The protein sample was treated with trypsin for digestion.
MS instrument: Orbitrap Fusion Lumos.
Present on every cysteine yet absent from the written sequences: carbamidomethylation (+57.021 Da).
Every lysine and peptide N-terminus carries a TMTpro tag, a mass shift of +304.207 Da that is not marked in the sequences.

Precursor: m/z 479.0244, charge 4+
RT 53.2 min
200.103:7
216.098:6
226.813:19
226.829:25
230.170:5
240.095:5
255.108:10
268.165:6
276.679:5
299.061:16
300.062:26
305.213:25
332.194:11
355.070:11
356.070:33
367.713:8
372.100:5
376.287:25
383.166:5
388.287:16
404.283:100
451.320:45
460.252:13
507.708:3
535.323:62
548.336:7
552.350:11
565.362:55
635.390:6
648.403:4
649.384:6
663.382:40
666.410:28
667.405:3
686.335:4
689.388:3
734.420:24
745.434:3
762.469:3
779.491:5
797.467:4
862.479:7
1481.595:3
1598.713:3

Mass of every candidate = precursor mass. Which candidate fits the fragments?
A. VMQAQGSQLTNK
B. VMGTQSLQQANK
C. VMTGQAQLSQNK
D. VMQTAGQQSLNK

A = VMQAQGSQLTNK.

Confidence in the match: 0.99
Ions assigned: {"b1": 404.283, "b2": 535.323, "y2": 565.362, "y1": 451.320, "b3": 663.382, "y3": 666.410, "cleaved tag": 305.213, "a1": 376.287, "b4": 734.420, "b5": 862.479, "internal QA": 200.103, "y2-NH3": 548.336, "internal SQ": 216.098, "a3": 635.390, "y3-NH3": 649.384, "y4": 779.491, "y3-H2O": 648.403, "y4-NH3": 762.469}